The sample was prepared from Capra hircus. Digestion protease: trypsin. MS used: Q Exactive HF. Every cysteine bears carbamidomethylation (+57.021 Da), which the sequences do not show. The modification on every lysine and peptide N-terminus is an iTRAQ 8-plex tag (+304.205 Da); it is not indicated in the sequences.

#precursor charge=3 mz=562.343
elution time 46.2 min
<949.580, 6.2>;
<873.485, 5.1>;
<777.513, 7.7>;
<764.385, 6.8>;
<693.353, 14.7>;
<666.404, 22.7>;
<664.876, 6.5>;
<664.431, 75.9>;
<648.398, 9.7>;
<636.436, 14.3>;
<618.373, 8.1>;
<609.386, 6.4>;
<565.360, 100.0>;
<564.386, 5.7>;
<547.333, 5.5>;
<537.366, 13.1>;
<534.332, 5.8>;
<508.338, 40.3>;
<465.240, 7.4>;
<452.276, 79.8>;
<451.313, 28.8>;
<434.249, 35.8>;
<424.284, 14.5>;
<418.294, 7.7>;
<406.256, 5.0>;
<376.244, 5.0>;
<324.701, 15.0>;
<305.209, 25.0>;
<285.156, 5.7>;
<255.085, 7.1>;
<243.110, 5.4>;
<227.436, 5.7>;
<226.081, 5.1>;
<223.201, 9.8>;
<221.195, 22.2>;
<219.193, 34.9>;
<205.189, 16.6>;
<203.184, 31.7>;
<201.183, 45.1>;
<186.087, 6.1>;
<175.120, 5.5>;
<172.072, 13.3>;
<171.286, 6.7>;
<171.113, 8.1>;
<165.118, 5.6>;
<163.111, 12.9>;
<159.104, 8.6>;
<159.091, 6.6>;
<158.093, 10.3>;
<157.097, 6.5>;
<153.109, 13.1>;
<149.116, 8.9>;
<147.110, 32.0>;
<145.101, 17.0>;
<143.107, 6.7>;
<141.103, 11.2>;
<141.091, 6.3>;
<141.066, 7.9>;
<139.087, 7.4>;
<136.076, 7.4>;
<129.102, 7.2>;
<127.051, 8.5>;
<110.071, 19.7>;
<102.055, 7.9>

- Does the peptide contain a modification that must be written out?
  None.

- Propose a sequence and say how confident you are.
  FLVIGNAGTGK
Certainty: 99%

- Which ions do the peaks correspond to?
  158.093: NA-CO internal
171.113: IG internal
172.072: GN internal
186.087: NA internal
285.156: IGN internal
305.209: cleaved tag
324.701: y4-H2O²⁺
424.284: a1
451.313: y1
452.276: b1
508.338: y2
537.366: a2
565.360: b2
609.386: y3
636.436: a3
648.398: y4-H2O
664.431: b3
666.404: y4
777.513: b4

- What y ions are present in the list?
  y1, y2, y3 and y4.

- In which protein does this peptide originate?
  Ras-related protein Rab-4 (RAB4A, A0A452E742), residues 17 to 27.

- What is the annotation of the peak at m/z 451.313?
  m/z 451.313 is labelled y1, which refers to the last residue (K), charge 1+.

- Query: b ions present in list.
  b1, b2, b3 and b4.